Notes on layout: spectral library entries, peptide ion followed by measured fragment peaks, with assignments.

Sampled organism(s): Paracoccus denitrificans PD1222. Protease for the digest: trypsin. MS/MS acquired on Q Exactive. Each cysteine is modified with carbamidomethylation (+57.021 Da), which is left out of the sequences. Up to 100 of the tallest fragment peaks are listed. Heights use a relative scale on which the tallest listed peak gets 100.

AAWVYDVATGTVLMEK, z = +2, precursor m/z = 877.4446
x=129.103 y=2.5 "y1-H2O"
x=130.066 y=2.7
x=130.087 y=2.2 "y1-NH3"
x=132.081 y=3.6
x=136.076 y=3.6 "immonium Y"
x=143.082 y=3.8 "b2"
x=147.113 y=4.4 "y1"
x=159.092 y=100.0 "immonium W"
x=169.098 y=1.3
x=187.087 y=19.0
x=212.104 y=1.1
x=213.139 y=1.0
x=235.145 y=1.2 "internal VY-CO"
x=240.135 y=4.8
x=241.134 y=3.8
x=258.123 y=3.9 "internal AW"
x=258.164 y=14.2
x=263.138 y=1.4 "internal VY"
x=276.157 y=6.4 "y2"
x=279.099 y=1.4 "internal YD"
x=284.140 y=5.3
x=286.158 y=7.6 "internal WV"
x=299.173 y=1.4
x=311.174 y=1.3
x=329.161 y=68.8 "b3"
x=341.183 y=1.1
x=357.191 y=4.6 "internal AWV"
x=371.231 y=2.5 "internal GTVL"
x=378.167 y=4.6 "internal VYD"
x=383.210 y=1.3
x=400.236 y=9.6 "a4"
x=407.197 y=11.2 "y3"
x=412.217 y=2.6
x=428.229 y=17.5 "b4"
x=447.205 y=2.8
x=492.230 y=1.0
x=511.291 y=1.0
x=520.282 y=14.2 "y4"
x=543.319 y=1.2
x=546.271 y=1.1
x=564.249 y=2.9 "internal WVYD"
x=591.292 y=3.9 "b5"
x=619.358 y=4.7 "y5"
x=626.315 y=2.7
x=656.347 y=1.2
x=688.318 y=1.2 "b6-H2O"
x=690.327 y=2.7
x=706.327 y=3.5 "b6"
x=720.394 y=4.0 "y6"
x=757.416 y=1.0
x=777.420 y=13.3 "y7"
x=787.388 y=2.0 "b7-H2O"
x=789.381 y=3.1
x=805.392 y=2.4 "b7"
x=807.390 y=2.2
x=888.454 y=2.0
x=902.462 y=1.3
x=931.492 y=1.3 "y9-H2O"
x=949.503 y=23.0 "y9"
x=1030.558 y=1.1 "y10-H2O"
x=1048.569 y=10.2 "y10"
x=1145.598 y=2.0 "y11-H2O"
x=1163.600 y=15.0 "y11"
x=1214.640 y=1.1
x=1308.653 y=2.9 "y12-H2O"
x=1326.664 y=32.6 "y12"
x=1326.978 y=1.2
x=1379.664 y=1.0
x=1407.734 y=1.4 "y13-H2O"
x=1425.734 y=7.2 "y13"
How sure: very strong, 99%

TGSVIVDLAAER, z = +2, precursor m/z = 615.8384
x=86.097 y=100.0 "immonium L/I"
x=104.053 y=3.7
x=110.072 y=4.8
x=115.051 y=3.4
x=120.081 y=12.5
x=129.103 y=10.1
x=131.082 y=5.9 "a2"
x=141.102 y=6.5
x=145.061 y=2.9 "internal GS"
x=147.113 y=5.0
x=158.093 y=3.9 "y1-NH3"
x=159.077 y=22.2 "b2"
x=159.113 y=11.3 "internal SV-CO"
x=171.076 y=3.0
x=175.119 y=32.3 "y1"
x=185.129 y=2.8 "internal LA"
x=185.165 y=17.9 "internal VI-CO"
x=187.072 y=1.6
x=187.108 y=8.1 "internal SV"
x=189.087 y=7.9
x=199.108 y=1.8
x=199.181 y=11.7
x=200.104 y=3.4
x=200.139 y=1.7
x=201.087 y=3.7 "internal AE"
x=201.124 y=4.2 "internal DL-CO"
x=213.160 y=12.6 "internal VI"
x=215.139 y=3.2
x=217.082 y=38.3
x=218.114 y=3.6 "a3"
x=226.119 y=5.8 "internal GSV-H2O"
x=227.103 y=4.9
x=227.176 y=9.2
x=228.098 y=48.0 "b3-H2O"
x=229.120 y=2.7 "internal DL"
x=230.078 y=3.7
x=240.135 y=3.2
x=244.130 y=4.1 "internal GSV"
x=246.109 y=38.8 "b3"
x=246.181 y=8.3
x=256.167 y=3.2 "internal LAA"
x=258.109 y=3.1
x=261.158 y=3.0
x=286.140 y=4.0
x=287.136 y=3.0 "y2-NH3"
x=299.172 y=19.0
x=300.156 y=9.5 "internal DLA"
x=302.171 y=7.4
x=304.162 y=4.8 "y2"
x=309.156 y=1.7
x=312.156 y=2.9
x=314.172 y=4.9
x=317.183 y=14.6 "a4"
x=317.219 y=7.0
x=327.166 y=42.7 "b4-H2O"
x=329.183 y=1.6
x=330.166 y=60.4
x=341.182 y=1.7
x=343.199 y=3.9
x=345.177 y=18.6 "b4"
x=357.176 y=5.4
x=358.173 y=2.8 "y3-NH3"
x=371.193 y=20.1 "internal DLAA"
x=375.199 y=7.0 "y3"
x=397.246 y=5.4
x=399.225 y=5.0 "internal VDLA"
x=405.211 y=4.3
x=412.256 y=1.6
x=413.244 y=3.0
x=415.257 y=7.8
x=425.239 y=3.3
x=430.267 y=5.7 "a5"
x=432.245 y=1.7
x=440.252 y=5.8 "b5-H2O"
x=442.263 y=7.6
x=443.250 y=12.2
x=446.237 y=10.2 "y4"
x=458.260 y=7.0 "b5"
x=470.263 y=7.8
x=476.247 y=8.3
x=533.264 y=5.2
x=547.284 y=23.3
x=559.320 y=31.9 "y5"
x=604.307 y=3.5
x=658.317 y=2.9
x=674.347 y=38.6 "y6"
x=676.327 y=41.8
x=751.374 y=6.3
x=773.415 y=79.3 "y7"
x=789.410 y=80.0
x=818.448 y=1.7
x=876.494 y=11.7
x=886.500 y=64.4 "y8"
x=902.497 y=27.9
x=980.453 y=3.4
x=985.566 y=9.2 "y9"
x=1015.583 y=6.8
x=1017.549 y=3.3
x=1072.598 y=4.1 "y10"
x=1093.526 y=2.5
How sure: very strong, 99%

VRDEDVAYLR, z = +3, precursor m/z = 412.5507
x=86.097 y=100.0 "immonium L/I"
x=87.080 y=1.5
x=88.040 y=1.7 "immonium D"
x=100.088 y=1.4
x=101.072 y=2.1
x=102.055 y=5.1 "immonium E"
x=104.053 y=16.1
x=110.072 y=4.7
x=112.087 y=5.4 "immonium R-NH3"
x=115.087 y=5.3
x=116.071 y=2.2
x=120.081 y=20.7 "b2-NH3^2"
x=129.066 y=2.4
x=129.103 y=17.4
x=130.065 y=2.3
x=130.086 y=5.6
x=136.076 y=24.1 "immonium Y"
x=143.081 y=1.7
x=143.118 y=2.6 "internal VA-CO"
x=147.113 y=9.8
x=152.071 y=1.7
x=156.113 y=2.2
x=157.097 y=1.7
x=157.109 y=1.5 "y1-H2O"
x=157.134 y=40.7
x=158.093 y=4.9 "y1-NH3"
x=169.097 y=2.3
x=169.134 y=1.8
x=171.113 y=2.4 "internal VA"
x=173.092 y=1.6
x=173.129 y=1.6
x=175.119 y=36.5 "y1"
x=183.149 y=2.3
x=185.128 y=19.4
x=187.071 y=2.0
x=187.108 y=1.8
x=201.124 y=2.1
x=203.086 y=1.5
x=204.134 y=8.5
x=205.100 y=1.8
x=207.113 y=10.9 "internal AY-CO"
x=211.143 y=1.7
x=214.118 y=2.1
x=228.132 y=1.6
x=229.119 y=9.5
x=232.140 y=1.5
x=233.095 y=2.6
x=235.107 y=2.3 "internal AY"
x=239.150 y=6.2 "b2-NH3"
x=242.150 y=2.0
x=249.160 y=4.8
x=256.176 y=1.5 "b2"
x=271.177 y=4.3 "y2-NH3"
x=275.171 y=14.9
x=288.204 y=16.8 "y2"
x=300.155 y=8.4
x=304.134 y=1.8
x=308.140 y=2.5 "b5^2"
x=320.154 y=1.5
x=322.187 y=2.1
x=334.671 y=1.6
x=335.164 y=1.7
x=346.122 y=1.7
x=371.205 y=2.0 "b3"
x=382.156 y=1.5
x=404.178 y=1.5
x=406.212 y=6.6
x=451.268 y=37.5 "y3"
x=472.250 y=1.6 "a4"
x=475.226 y=6.4
x=496.251 y=1.9
x=497.254 y=2.1
x=500.246 y=8.5 "b4"
x=507.265 y=8.6
x=509.255 y=1.6
x=522.304 y=44.4 "y4"
x=540.254 y=1.5
x=543.288 y=1.9
x=593.303 y=1.6
x=609.340 y=1.9
x=610.336 y=2.5
x=615.274 y=74.3 "b5"
x=621.375 y=1.9 "y5"
x=638.300 y=6.4
x=639.302 y=21.4
x=686.335 y=2.7
x=709.341 y=2.2
x=710.342 y=17.5
x=714.339 y=12.6 "b6"
x=724.374 y=2.1
x=954.245 y=1.5
How sure: very strong, 99%

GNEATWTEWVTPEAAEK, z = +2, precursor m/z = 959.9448
x=136.076 y=2.1
x=147.113 y=9.0 "y1"
x=155.046 y=8.8 "b2-NH3"
x=159.092 y=15.2 "immonium W"
x=172.072 y=32.0 "b2"
x=173.092 y=6.0 "internal AT"
x=175.120 y=6.0
x=195.077 y=2.5
x=201.087 y=7.9 "internal EA"
x=212.104 y=8.0
x=227.102 y=2.6 "internal PE"
x=228.098 y=1.8
x=244.093 y=7.3 "internal NE"
x=258.146 y=2.9 "y2-H2O"
x=260.140 y=3.3 "internal TW-CO"
x=266.151 y=10.3
x=270.124 y=2.3 "internal TW-H2O"
x=273.119 y=4.0 "a3"
x=276.156 y=6.3 "y2"
x=284.088 y=15.9 "b3-NH3"
x=284.123 y=3.4
x=288.135 y=7.5 "internal TW"
x=289.187 y=1.9
x=297.122 y=2.0 "internal NEA-H2O"
x=298.140 y=7.3 "internal PEA"
x=301.115 y=29.0 "b3"
x=306.160 y=20.0
x=307.169 y=2.4
x=308.160 y=19.8
x=309.122 y=3.6
x=315.132 y=3.3 "internal NEA"
x=316.129 y=2.1 "internal EW"
x=325.188 y=18.5
x=327.129 y=5.4
x=337.113 y=2.2
x=344.156 y=2.1 "a4"
x=347.192 y=16.7 "y3"
x=355.125 y=16.8 "b4-NH3"
x=357.140 y=2.3
x=369.179 y=9.8 "internal PEAA"
x=372.154 y=13.2 "b4"
x=384.153 y=3.6
x=392.156 y=2.4
x=399.171 y=2.1
x=402.165 y=1.9
x=410.168 y=3.7
x=411.157 y=2.7
x=417.178 y=7.6 "internal WTE"
x=418.231 y=20.4 "y4"
x=420.153 y=2.5
x=427.194 y=2.3
x=428.178 y=3.7
x=437.178 y=2.3
x=438.164 y=14.9
x=455.190 y=9.7 "b5-H2O"
x=456.174 y=8.6 "b5-NH3"
x=470.217 y=2.3
x=473.201 y=15.5 "b5"
x=487.193 y=1.9
x=498.223 y=10.9 "internal PEAAE"
x=513.205 y=2.2
x=515.285 y=28.7
x=516.236 y=3.1
x=547.271 y=2.3 "y5"
x=571.259 y=2.9
x=596.247 y=7.0
x=599.272 y=6.4
x=613.273 y=6.8
x=614.260 y=3.9
x=617.294 y=3.3
x=624.242 y=8.7
x=626.319 y=3.6 "y6-H2O"
x=641.266 y=13.7 "b6-H2O"
x=642.260 y=3.4 "b6-NH3"
x=644.327 y=100.0 "y6"
x=659.280 y=7.2 "b6"
x=725.289 y=3.9
x=727.366 y=2.5 "y7-H2O"
x=742.318 y=7.0 "b7-H2O"
x=743.309 y=2.8
x=745.374 y=72.1 "y7"
x=844.448 y=31.6 "y8"
x=853.057 y=2.4
x=853.358 y=3.3
x=854.333 y=6.3
x=1030.521 y=44.6 "y9"
x=1032.545 y=2.4
x=1092.451 y=2.5
x=1141.555 y=2.9 "y10-H2O"
x=1159.568 y=28.6 "y10"
x=1260.613 y=52.5 "y11"
x=1278.577 y=3.8
x=1279.067 y=9.2
x=1446.694 y=25.7 "y12"
x=1448.674 y=4.8
x=1547.738 y=15.3 "y13"
x=1613.821 y=12.6
How sure: very strong, 99%

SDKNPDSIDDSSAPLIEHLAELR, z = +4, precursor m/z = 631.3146
x=173.129 y=12.2 "internal SI-CO"
x=175.072 y=11.9 "a2"
x=175.119 y=18.7 "y1"
x=183.113 y=2.5 "internal SI-H2O"
x=183.150 y=16.1 "internal PL-CO"
x=185.056 y=7.3 "b2-H2O"
x=187.108 y=4.9
x=199.145 y=24.7
x=201.124 y=8.8 "internal SI"
x=203.067 y=24.8 "b2"
x=207.113 y=12.5
x=211.145 y=20.6 "internal PL"
x=213.087 y=5.2 "internal PD"
x=215.139 y=5.6
x=226.119 y=2.6
x=228.098 y=2.7
x=228.134 y=4.4
x=229.119 y=6.7 "internal ID"
x=231.062 y=15.6 "internal DD"
x=235.108 y=5.2
x=244.129 y=5.1 "internal DK"
x=254.077 y=4.7
x=268.166 y=30.5
x=272.088 y=7.0
x=282.182 y=4.7 "internal APL"
x=286.177 y=14.9
x=288.204 y=25.7 "y2"
x=300.084 y=4.4 "internal DDS-H2O"
x=300.119 y=5.8 "internal PDS"
x=313.151 y=4.9 "b3-H2O"
x=318.094 y=5.1 "internal DDS"
x=324.228 y=6.9 "internal PLI"
x=329.146 y=5.0 "b6^2"
x=331.161 y=7.9 "b3"
x=339.240 y=4.6
x=341.218 y=2.5
x=363.658 y=5.6 "b7-H2O^2"
x=367.236 y=9.6
x=369.103 y=7.2
x=369.213 y=4.1 "internal SAPL"
x=369.718 y=4.9 "y6^2"
x=372.662 y=6.5 "b7^2"
x=373.208 y=4.4
x=387.115 y=8.5
x=397.568 y=6.5 "y10^3"
x=406.203 y=11.5
x=414.164 y=2.4 "internal NPDS"
x=415.207 y=7.1
x=417.247 y=4.9 "y3"
x=427.192 y=5.1 "b4-H2O"
x=440.224 y=14.4
x=444.235 y=3.2
x=444.294 y=12.4
x=445.206 y=22.1 "b4"
x=453.270 y=7.6 "internal PLIE"
x=458.152 y=7.8
x=488.282 y=15.4 "y4"
x=490.779 y=11.3 "y8^2"
x=528.230 y=2.8 "internal PDSID"
x=539.759 y=5.5
x=542.259 y=7.7 "b5"
x=543.362 y=17.1
x=547.320 y=7.1 "y9^2"
x=571.320 y=6.3
x=595.849 y=85.0 "y10^2"
x=601.370 y=12.0 "y5"
x=604.306 y=7.4
x=656.447 y=5.7
x=657.284 y=10.1 "b6"
x=674.883 y=15.1 "y12^2"
x=682.326 y=4.7
x=703.378 y=10.1
x=717.438 y=2.4
x=718.411 y=13.4
x=718.900 y=6.7
x=726.306 y=15.3 "b7-H2O"
x=727.300 y=10.5
x=727.476 y=5.2
x=738.426 y=26.6 "y6"
x=744.316 y=33.8 "b7"
x=770.375 y=3.8
x=775.907 y=6.8 "y14^2"
x=776.420 y=2.5
x=782.382 y=5.2
x=824.923 y=2.5
x=833.432 y=14.6 "y15^2"
x=840.379 y=4.5 "b8-NH3"
x=841.534 y=2.5
x=857.403 y=7.1 "b8"
x=867.471 y=41.9 "y7"
x=879.440 y=100.0
x=885.397 y=2.6
x=903.499 y=2.8
x=915.449 y=5.6
x=978.509 y=5.1
x=980.552 y=23.2 "y8"
x=1065.540 y=47.5
x=1078.515 y=4.6
x=1093.641 y=9.6 "y9"
x=1190.689 y=42.0 "y10"
How sure: very strong, 99%

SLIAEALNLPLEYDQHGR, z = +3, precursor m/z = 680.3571
x=141.103 y=6.2
x=143.119 y=8.6
x=147.113 y=9.0
x=155.082 y=6.2
x=157.134 y=35.2 "internal IA-CO"
x=159.092 y=21.1
x=169.098 y=6.5
x=170.060 y=6.5
x=171.113 y=7.6
x=173.129 y=87.8 "a2"
x=175.119 y=39.3 "y1"
x=183.078 y=7.4 "internal AE-H2O"
x=183.150 y=7.1 "internal LP-CO"
x=185.129 y=30.9 "internal IA"
x=185.166 y=9.0
x=186.088 y=6.5
x=186.124 y=6.5
x=199.182 y=5.7
x=200.140 y=22.6 "internal LN-CO"
x=201.087 y=18.2 "internal AE"
x=201.124 y=67.2 "b2"
x=211.144 y=8.0 "internal LP"
x=214.121 y=5.5
x=228.134 y=22.4 "internal LN"
x=229.119 y=9.8
x=258.147 y=5.4
x=272.124 y=21.5 "internal AEA"
x=299.174 y=19.6 "internal ALN"
x=300.156 y=9.2
x=314.209 y=10.0 "b3"
x=385.208 y=6.3 "internal IAEA"
x=419.724 y=6.6
x=428.213 y=7.8 "internal EALN"
x=497.261 y=9.4 "y4"
x=553.346 y=22.1
x=557.769 y=26.6 "y9^2"
x=687.421 y=7.7
x=688.422 y=7.7
x=731.365 y=11.5
x=750.415 y=6.3
x=752.419 y=23.4
x=775.352 y=7.2 "y6"
x=819.427 y=8.2
x=822.523 y=7.3
x=888.461 y=7.4
x=904.395 y=9.4 "y7"
x=906.501 y=7.4
x=994.578 y=17.2
x=1017.477 y=7.3 "y8"
x=1114.526 y=100.0 "y9"
x=1116.552 y=8.4
x=1227.608 y=7.3 "y10"
x=1228.626 y=6.9
x=1341.671 y=9.8 "y11"
How sure: very strong, 99%